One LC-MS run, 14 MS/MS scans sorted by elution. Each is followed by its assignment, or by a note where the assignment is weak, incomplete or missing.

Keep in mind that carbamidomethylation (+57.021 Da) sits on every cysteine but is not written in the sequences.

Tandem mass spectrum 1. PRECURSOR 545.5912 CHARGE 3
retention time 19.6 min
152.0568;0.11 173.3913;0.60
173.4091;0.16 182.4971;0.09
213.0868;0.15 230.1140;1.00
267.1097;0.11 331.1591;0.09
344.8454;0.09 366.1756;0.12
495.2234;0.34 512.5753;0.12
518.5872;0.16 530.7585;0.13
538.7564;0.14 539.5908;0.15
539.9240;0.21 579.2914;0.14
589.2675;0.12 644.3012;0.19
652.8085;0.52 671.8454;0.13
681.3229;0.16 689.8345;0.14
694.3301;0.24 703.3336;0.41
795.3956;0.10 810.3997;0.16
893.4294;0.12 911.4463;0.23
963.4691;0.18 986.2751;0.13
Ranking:
- LDHEPNRTPPM(ox)TPN, probability 95%
Formula: C68H107N21O24S; Bond coverage: 7 of 13; Source protein: DUF1844 domain-containing protein (FEAC_19340, A0A0D8FTR5); Species: Ferrimicrobium acidiphilum; Order taken from the database: L1-H3, P5-T8, P13-N14
Fragment matches: 230.1140 = y2, 652.8085 = b11^2, 703.3336 = b12^2, 495.2234 = b4, 694.3301 = b12-18^2, 911.4463 = y8-18, 539.9240 = parent-18^3 13C, 644.3012 = b11-17^2, 963.4691 = b8, 539.5908 = parent-18^3, 213.0868 = y2-17, 579.2914 = b10^2, 530.7585 = b9^2, 366.1756 = b3, 267.1097 = int HE, 331.1591 = y3

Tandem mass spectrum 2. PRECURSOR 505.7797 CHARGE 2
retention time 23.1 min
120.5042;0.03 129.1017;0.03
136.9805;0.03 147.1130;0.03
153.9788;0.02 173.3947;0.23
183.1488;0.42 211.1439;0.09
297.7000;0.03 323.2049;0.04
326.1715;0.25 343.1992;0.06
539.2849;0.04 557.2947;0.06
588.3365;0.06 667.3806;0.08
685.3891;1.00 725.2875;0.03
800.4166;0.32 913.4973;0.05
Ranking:
- PIDPPKSEK, probability 99%
Formula: C45H75N11O15; Bond coverage: 5 of 8; Source protein: Cytochrome c oxidase subunit 1 (ctaD2, A0A0D8FS82); Species: Ferrimicrobium acidiphilum; Order taken from the database: P5-E8
Fragment matches: 685.3891 = y6, 183.1488 = a2, 800.4166 = y7, 326.1715 = b3, 211.1439 = b2, 667.3806 = y6-18, 588.3365 = y5, 343.1992 = y6^2, 913.4973 = y8, 539.2849 = int PPKSE, 129.1017 = y1-18, 147.1130 = y1

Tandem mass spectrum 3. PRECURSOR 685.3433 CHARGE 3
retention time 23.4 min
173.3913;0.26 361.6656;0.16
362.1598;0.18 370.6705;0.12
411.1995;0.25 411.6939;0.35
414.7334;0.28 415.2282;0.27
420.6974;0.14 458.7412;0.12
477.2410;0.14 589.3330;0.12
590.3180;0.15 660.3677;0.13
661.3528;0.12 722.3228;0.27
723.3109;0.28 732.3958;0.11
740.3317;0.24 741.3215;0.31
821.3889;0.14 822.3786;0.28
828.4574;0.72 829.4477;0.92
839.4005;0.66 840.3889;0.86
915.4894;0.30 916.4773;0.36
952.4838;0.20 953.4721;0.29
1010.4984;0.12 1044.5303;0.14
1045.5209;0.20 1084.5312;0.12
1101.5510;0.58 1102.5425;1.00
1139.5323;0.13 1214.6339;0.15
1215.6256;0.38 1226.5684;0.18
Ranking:
- HASASQ(deam)GTVIGESPAAGQSVAK, probability 35%
- HASASQGTVIGESPAAGQ(deam)SVAK, probability 30%
The peaks do not settle the modification site.
Fragment matches (first sequence): 840.3889 = b9, 828.4574 = y9, 1101.5510 = y12, 411.6939 = b9-18^2, 741.3215 = b8, 915.4894 = y10, 953.4721 = b10, 822.3786 = b9-18, 414.7334 = y9^2, 723.3109 = b8-18, 362.1598 = b8-18^2, 1226.5684 = b13, 1214.6339 = y13, 1044.5303 = y11, 420.6974 = b9^2, 477.2410 = b10^2, 1139.5323 = b12, 660.3677 = y7, 1010.4984 = b11, 589.3330 = y6, 1084.5312 = y12-17

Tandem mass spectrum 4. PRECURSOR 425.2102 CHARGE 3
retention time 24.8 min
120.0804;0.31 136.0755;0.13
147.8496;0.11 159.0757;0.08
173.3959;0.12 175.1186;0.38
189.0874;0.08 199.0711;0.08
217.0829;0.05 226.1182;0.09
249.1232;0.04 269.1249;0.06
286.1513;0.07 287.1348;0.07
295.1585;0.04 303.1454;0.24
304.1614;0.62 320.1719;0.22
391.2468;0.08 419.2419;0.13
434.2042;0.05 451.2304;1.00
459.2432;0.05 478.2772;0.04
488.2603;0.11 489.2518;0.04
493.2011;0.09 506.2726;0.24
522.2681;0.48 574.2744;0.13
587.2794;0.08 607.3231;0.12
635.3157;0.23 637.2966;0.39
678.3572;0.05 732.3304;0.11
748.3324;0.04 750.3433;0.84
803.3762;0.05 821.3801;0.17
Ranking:
- YRVSEDAFER selected as M+2, probability 90%
Formula: C55H82N16O19; Bond coverage: 8 of 9; Source protein: S-adenosylmethionine:tRNA ribosyltransferase-isomerase (queA, A0A0D8FXP3); Species: Ferrimicrobium acidiphilum; Order taken from the database: Y1-R2
Fragment matches: 451.2304 = y3, 750.3433 = b6, 304.1614 = y2, 522.2681 = y4, 637.2966 = y5, 175.1186 = y1, 120.0804 = Imm-F, 506.2726 = b4, 303.1454 = b2-17, 635.3157 = b5, 320.1719 = b2, 821.3801 = b7, 136.0755 = Imm-Y, 419.2419 = b3, 607.3231 = a5, 488.2603 = b4-18, 732.3304 = b6-18, 226.1182 = y3^2, 391.2468 = a3, 199.0711 = int SE-18, 189.0874 = int SE-28, 286.1513 = y2-18, 287.1348 = y2-17, 434.2042 = y3-17, 803.3762 = b7-18, 217.0829 = int SE, 748.3324 = y6-18, 478.2772 = a4

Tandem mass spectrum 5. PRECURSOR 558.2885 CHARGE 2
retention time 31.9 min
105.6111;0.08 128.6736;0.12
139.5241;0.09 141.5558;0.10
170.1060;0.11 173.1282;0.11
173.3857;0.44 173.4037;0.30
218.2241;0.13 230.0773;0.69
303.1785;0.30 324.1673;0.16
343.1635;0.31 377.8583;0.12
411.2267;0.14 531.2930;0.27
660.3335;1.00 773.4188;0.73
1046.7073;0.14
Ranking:
- DNLLELN(deam)QR, probability 95%
Formula: C46H78N14O18; Bond coverage: 5 of 8; Source protein: Methionine synthase (metH, A0A0D8FYZ1); Species: Ferrimicrobium acidiphilum; Order taken from the database: D1-N2, L6-N7, Q8-R9
Fragment matches: 660.3335 = y5, 773.4188 = y6, 230.0773 = b2, 343.1635 = b3, 303.1785 = y2, 531.2930 = y4

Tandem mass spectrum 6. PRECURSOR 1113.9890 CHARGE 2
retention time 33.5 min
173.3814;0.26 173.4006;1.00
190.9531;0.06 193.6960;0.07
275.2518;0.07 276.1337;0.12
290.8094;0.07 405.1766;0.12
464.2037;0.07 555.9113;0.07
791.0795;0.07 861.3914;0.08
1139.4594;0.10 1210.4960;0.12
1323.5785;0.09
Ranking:
- FQELEEQLAAM(ox)EAEGAKDSD, probability 90%
Formula: C92H143N23O39S; Bond coverage: 6 of 19; Source protein: DNA-directed RNA polymerase subunit beta' (rpoC, A0A0D8FX28); Species: Ferrimicrobium acidiphilum; Order taken from the database: F1-Q2, L4-Q7, A10-A16, K17-D20
Fragment matches: 1210.4960 = y12, 405.1766 = b3, 276.1337 = b2, 1139.4594 = y11, 1323.5785 = y13, 464.2037 = y4

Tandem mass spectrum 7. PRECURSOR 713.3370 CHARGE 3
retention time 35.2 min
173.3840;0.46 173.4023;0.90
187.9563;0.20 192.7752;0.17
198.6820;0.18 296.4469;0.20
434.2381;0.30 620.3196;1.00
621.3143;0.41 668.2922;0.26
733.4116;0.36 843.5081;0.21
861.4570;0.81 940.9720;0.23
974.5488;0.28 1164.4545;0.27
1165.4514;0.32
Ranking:
- EEQYYHDAQLGALWTASR, probability 90%
Formula: C95H136N26O31; Bond coverage: 5 of 17; Source protein: Cytochrome aa3 subunit 3 (FEAC_24980, A0A0D8FRA8); Species: Ferrimicrobium acidiphilum; Order taken from the database: E1-Q9, G11-A12, T15-R18
Fragment matches: 620.3196 = y5, 861.4570 = y8, 733.4116 = y6, 1165.4514 = b9 13C, 434.2381 = y4, 974.5488 = y9, 1164.4545 = b9

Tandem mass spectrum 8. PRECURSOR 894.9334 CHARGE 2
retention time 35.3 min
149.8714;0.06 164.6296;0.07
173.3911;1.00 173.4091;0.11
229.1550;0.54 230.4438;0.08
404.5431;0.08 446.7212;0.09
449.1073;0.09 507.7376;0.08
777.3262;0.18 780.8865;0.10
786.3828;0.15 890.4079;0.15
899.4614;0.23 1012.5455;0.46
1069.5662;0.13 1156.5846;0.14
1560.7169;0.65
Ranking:
- SADNRIEIIGSSSDDPL, probability 90%
Formula: C73H121N21O31; Bond coverage: 5 of 16; Source protein: Uncharacterized protein (FEAC_02540, A0A0D8FYU5); Species: Ferrimicrobium acidiphilum; Order taken from the database: S1-E7, S11-D15, P16-L17
Fragment matches: 1560.7169 = b15, 229.1550 = y2, 1012.5455 = b9, 899.4614 = b8, 777.3262 = y8, 786.3828 = b7, 890.4079 = y9, 1069.5662 = b10

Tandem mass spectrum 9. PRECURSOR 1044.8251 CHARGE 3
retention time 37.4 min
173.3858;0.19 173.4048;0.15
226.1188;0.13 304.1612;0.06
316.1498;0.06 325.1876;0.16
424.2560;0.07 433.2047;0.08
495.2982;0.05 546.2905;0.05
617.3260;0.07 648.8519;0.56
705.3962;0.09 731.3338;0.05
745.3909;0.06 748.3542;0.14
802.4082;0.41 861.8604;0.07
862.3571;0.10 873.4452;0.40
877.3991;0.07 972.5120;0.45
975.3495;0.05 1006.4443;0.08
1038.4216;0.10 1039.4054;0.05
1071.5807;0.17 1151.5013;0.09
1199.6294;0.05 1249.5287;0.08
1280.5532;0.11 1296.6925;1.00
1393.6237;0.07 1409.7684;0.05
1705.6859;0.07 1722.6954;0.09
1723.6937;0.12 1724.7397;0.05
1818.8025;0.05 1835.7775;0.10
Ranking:
- IYQ(deam)ENVEENEDTQELPQVVAGQALEER selected as M+1, probability 85%
Formula: C132H207N35O53; Bond coverage: 16 of 26; Source protein: DNA topoisomerase 1 (topA, A0A0D8FUM1); Species: Ferrimicrobium acidiphilum; Order taken from the database: I1-V6, N9-E10, D11-E14, E26-R27
Fragment matches: 1296.6925 = y12, 648.8519 = y12^2, 972.5120 = y9, 802.4082 = y7, 873.4452 = y8, 1071.5807 = y10, 325.1876 = int PQV, 748.3542 = b6, 226.1188 = int PQ, 1723.6937 = b14 13C, 1835.7775 = b15, 705.3962 = y13^2, 1722.6954 = b14, 1006.4443 = b8, 433.2047 = y3, 1249.5287 = b10, 424.2560 = int PQVV, 617.3260 = y5, 1705.6859 = b14-17, 877.3991 = b7, 745.3909 = y6, 304.1612 = y2, 1199.6294 = y11, 1409.7684 = y13, 546.2905 = y4, 731.3338 = b6-17

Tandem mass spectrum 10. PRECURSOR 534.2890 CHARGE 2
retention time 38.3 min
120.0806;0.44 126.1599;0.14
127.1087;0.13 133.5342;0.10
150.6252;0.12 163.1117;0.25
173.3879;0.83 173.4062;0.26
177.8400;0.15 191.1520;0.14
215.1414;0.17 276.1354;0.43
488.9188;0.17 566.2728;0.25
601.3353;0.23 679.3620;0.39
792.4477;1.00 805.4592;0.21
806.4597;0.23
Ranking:
- FQILMYRP, probability 80%
Fragment matches: 792.4477 = y6, 120.0806 = Imm-F, 276.1354 = b2, 679.3620 = y5, 566.2728 = y4

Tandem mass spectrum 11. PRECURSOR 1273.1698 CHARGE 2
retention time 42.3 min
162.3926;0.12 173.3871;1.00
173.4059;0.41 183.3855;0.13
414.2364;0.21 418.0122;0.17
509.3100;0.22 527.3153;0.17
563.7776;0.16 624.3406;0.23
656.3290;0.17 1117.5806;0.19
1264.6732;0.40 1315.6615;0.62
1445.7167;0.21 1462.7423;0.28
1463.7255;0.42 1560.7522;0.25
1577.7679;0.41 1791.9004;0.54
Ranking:
- VVNTLGGITIDFPTALKDHYSGLN, probability 90%
Formula: C115H181N29O36; Bond coverage: 7 of 23; Source protein: Putative transcriptional regulator YvhJ (yvhJ, A0A0D8FXJ1); Species: Ferrimicrobium acidiphilum; Order taken from the database: V1-T4, G6-I8, T9-I10, P13-T14, A15-N24
Fragment matches: 1315.6615 = y12, 1791.9004 = y16, 1577.7679 = y14, 1264.6732 = parent-17^2, 1462.7423 = y13, 1560.7522 = y14-17, 624.3406 = b7-17, 509.3100 = b5-18, 414.2364 = b4, 1445.7167 = y13-17, 1117.5806 = y10, 527.3153 = b5

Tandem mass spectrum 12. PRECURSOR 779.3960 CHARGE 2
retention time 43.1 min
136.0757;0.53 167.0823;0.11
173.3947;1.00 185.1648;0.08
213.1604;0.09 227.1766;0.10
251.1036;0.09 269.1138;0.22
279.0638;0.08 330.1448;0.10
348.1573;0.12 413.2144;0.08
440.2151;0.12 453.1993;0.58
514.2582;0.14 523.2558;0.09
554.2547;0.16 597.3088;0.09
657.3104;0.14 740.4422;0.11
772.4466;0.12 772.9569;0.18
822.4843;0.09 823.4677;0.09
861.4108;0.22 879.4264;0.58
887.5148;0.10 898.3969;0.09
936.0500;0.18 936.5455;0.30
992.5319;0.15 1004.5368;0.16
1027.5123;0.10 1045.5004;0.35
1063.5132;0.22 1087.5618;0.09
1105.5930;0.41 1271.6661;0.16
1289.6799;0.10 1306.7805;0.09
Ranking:
- LLPPFATTYTPSYS, probability 90%
Formula: C75H108N14O22; Bond coverage: 5 of 13; Source protein: cytochrome-c oxidase (ctaC2, A0A0D8FR91); Species: Ferrimicrobium acidiphilum; Order taken from the database: P3-T7, T8-Y9, P11-S12, Y13-S14
Fragment matches: 453.1993 = y4, 136.0757 = Imm-Y, 1105.5930 = b10, 269.1138 = y2, 554.2547 = y5, 1004.5368 = b9, 1271.6661 = b12-18, 348.1573 = int PSY, 740.4422 = b7, 330.1448 = int PSY-18, 227.1766 = b2, 1289.6799 = b12, 251.1036 = y2-18, 823.4677 = b8-18

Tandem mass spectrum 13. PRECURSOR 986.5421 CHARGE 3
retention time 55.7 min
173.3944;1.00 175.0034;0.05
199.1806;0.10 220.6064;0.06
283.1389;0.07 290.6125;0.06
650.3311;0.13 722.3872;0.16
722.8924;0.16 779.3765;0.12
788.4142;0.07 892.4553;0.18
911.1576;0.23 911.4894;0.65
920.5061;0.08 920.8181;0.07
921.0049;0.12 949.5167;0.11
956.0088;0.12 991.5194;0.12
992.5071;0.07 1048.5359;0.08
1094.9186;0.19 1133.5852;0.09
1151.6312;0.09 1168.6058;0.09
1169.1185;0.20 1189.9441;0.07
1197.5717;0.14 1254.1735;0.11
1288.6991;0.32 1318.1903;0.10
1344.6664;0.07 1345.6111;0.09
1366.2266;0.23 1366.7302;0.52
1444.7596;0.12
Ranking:
- ILPGAGIAAVIAHLEQDPSLVIQ(deam)GAEAFR, probability 90%
Formula: C134H217N35O40; Bond coverage: 7 of 28; Source protein: DUF885 domain-containing protein (FEAC_05090, A0A0D8FX93); Species: Ferrimicrobium acidiphilum; Order taken from the database: P3-I7, A8-D17, P18-L20, G24-R29
Fragment matches: 911.4894 = y27^3 13C, 1366.7302 = y27^2 13C, 1288.6991 = y12, 911.1576 = y27^3, 1366.2266 = y27^2, 892.4553 = y8, 650.3311 = y6, 991.5194 = y9, 779.3765 = y7, 199.1806 = a2, 1168.6058 = y22^2, 283.1389 = int PGAG

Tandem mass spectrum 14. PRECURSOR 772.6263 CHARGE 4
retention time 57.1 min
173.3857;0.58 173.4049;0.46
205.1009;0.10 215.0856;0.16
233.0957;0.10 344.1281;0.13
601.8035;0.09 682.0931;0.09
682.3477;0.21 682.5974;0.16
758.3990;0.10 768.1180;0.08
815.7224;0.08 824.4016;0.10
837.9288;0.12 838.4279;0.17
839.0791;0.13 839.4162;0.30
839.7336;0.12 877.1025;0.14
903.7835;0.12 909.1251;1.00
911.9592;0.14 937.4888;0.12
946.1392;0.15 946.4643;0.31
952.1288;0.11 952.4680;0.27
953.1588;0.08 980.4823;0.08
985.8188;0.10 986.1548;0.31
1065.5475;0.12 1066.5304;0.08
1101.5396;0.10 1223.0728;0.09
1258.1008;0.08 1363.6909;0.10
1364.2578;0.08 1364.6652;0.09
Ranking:
- MTEPLAELENHFPEVFHQLMEIFER selected as M+1, probability 90%
Formula: C140H208N34O41S2; Bond coverage: 10 of 24; Source protein: Pyruvate, phosphate dikinase (ppdK, A0A0D8FS54); Species: Ferrimicrobium acidiphilum; Order taken from the database: P4-L5, A6-L8, E9-F12, P13-F16, M20-R25
Fragment matches: 909.1251 = y22^3, 986.1548 = y24^3 13C, 839.4162 = y20^3 13C, 952.4680 = y23^3 13C, 682.3477 = y22^4 13C, 838.4279 = y13^2 13C, 682.5974 = y22^4 13C2, 215.0856 = b2-18, 839.0791 = y20^3, 344.1281 = b3-18, 1065.5475 = y8, 937.4888 = y7, 837.9288 = y13^2, 952.1288 = y23^3, 1101.5396 = y17^2, 233.0957 = b2, 985.8188 = y24^3, 205.1009 = a2, 824.4016 = y6, 601.8035 = y9^2, 682.0931 = y22^4, 768.1180 = parent-17^4, 1258.1008 = y20^2

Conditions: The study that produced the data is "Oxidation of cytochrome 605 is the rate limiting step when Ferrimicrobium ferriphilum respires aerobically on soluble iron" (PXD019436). The sample under study is from Ferrimicrobium acidiphilum DSM 19497. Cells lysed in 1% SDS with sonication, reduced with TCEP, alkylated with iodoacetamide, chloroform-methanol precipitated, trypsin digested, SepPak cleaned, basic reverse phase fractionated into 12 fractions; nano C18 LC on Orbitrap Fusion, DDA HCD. Protein digestion was performed with trypsin. Acquisition: HCD on Orbitrap Fusion.